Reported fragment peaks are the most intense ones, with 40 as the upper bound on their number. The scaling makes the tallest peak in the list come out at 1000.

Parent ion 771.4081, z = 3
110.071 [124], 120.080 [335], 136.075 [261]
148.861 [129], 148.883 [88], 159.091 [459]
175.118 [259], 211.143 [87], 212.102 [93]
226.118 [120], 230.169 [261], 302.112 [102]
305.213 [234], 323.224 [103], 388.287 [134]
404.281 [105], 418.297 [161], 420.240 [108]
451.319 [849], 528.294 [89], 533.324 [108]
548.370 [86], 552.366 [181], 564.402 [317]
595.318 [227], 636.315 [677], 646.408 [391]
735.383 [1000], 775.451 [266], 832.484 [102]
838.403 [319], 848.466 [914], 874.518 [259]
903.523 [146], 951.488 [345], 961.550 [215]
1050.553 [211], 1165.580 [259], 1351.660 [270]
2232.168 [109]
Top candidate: [+304.2071]-DTDVIIWDVINESGLYR
Estimated confidence: almost certain, 99%
Modifications: a TMTpro tag on the N-terminus; Molecular formula: C98[13C]7H163N23[15N]2O33; Precursor mass error: +0.2 ppm; Cleavages seen: 11 of 16; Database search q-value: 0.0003; Measured neutral mass: 2311.202 Da; Residues whose order the peaks leave open: T2-D3, N11-E12, S13-Y16
Ions assigned: 136.08 is Imm-Y, 159.09 is Imm-W, 175.12 is y1, 302.11 is internal-WD, 305.21 is tag ion, 420.24 is b1, 595.32 is y5, 636.32 is b3, 735.38 is b4, 838.40 is y7, 848.47 is b5, 951.49 is y8, 961.55 is b6, 1050.55 is y9, 1165.58 is y10, 1351.66 is y11

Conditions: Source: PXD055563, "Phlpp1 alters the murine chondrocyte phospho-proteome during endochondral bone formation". Taxon: Mus musculus. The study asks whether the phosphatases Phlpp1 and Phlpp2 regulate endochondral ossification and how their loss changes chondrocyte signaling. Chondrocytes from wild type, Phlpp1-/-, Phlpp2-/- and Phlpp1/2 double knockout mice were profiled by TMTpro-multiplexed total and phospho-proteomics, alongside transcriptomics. The sample: material: chondrocytes; extract: total protein (unenriched); fraction: 02. Enzyme used for proteolysis: trypsin. Acquisition instrument: Orbitrap Fusion Lumos.